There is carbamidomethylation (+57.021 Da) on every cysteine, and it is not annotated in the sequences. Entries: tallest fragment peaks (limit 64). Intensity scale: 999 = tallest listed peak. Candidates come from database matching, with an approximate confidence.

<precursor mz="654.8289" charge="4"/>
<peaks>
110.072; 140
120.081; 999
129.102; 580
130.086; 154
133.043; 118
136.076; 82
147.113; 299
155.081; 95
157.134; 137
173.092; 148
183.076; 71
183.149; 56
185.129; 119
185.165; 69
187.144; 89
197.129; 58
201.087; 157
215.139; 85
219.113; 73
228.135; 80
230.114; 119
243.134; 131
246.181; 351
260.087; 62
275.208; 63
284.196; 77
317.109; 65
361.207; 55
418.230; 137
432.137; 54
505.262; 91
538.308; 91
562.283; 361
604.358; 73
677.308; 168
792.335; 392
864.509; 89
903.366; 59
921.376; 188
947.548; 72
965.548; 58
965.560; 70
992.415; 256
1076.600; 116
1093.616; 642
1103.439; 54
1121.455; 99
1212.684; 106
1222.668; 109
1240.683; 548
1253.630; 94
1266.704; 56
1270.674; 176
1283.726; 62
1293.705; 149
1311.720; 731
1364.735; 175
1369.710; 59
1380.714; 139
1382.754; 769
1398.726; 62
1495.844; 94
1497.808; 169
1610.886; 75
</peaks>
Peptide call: KPLHQLFTQFAALEAEDDGSGDVK
Estimated confidence: confident
Monoisotopic mass: 2615.2867 Da | Precursor error: -0.1 ppm | Explained intensity: 83% | Backbone bonds with an ion: 18 of 23 | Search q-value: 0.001 | Observed mass: 2615.286 Da
Interpreted peaks: 110.072 -> immonium H, 120.081 -> immonium F, 129.102 -> y1-H2O+, 130.086 -> y1-NH3+, 147.113 -> y1+, 157.134 -> internal AL-CO, 173.092 -> internal EA-CO, 183.076 -> internal EA-H2O, 185.129 -> internal AL, 201.087 -> internal EA, 215.139 -> internal LE-CO, 219.113 -> internal FA, 230.114 -> internal TQ, 243.134 -> internal LE, 246.181 -> y2+, 260.087 -> internal DGS, 317.109 -> internal DGSG, 361.207 -> y3+, 418.230 -> y4+, 505.262 -> y5+, 538.308 -> b9-H2O++, 562.283 -> y6+, 604.358 -> b5+, 677.308 -> y7+, 792.335 -> y8+, 864.509 -> b7+, 903.366 -> y9-H2O+, 921.376 -> y9+, 947.548 -> b8-H2O+, 965.560 -> b8+, 992.415 -> y10+, 1093.616 -> b9+, 1103.439 -> y11-H2O+, 1121.455 -> y11+, 1212.684 -> a10+, 1222.668 -> b10-H2O+, 1240.683 -> b10+, 1283.726 -> a11+, 1293.705 -> b11-H2O+, 1311.720 -> b11+, 1364.735 -> b12-H2O+, 1382.754 -> b12+, 1495.844 -> b13+

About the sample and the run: The study covers Spodoptera frugiperda and Trichoplusia ni. Sample details: strain: Sf21; material: cells; extract: tryptic peptides, high pH reversed-phase prefractionated; method: MaxQuant Andromeda peak list, HCD FTMS. The protease used was trypsin. The peak lists were processed by MaxQuant, which moves fragments of known charge to their 1+ m/z.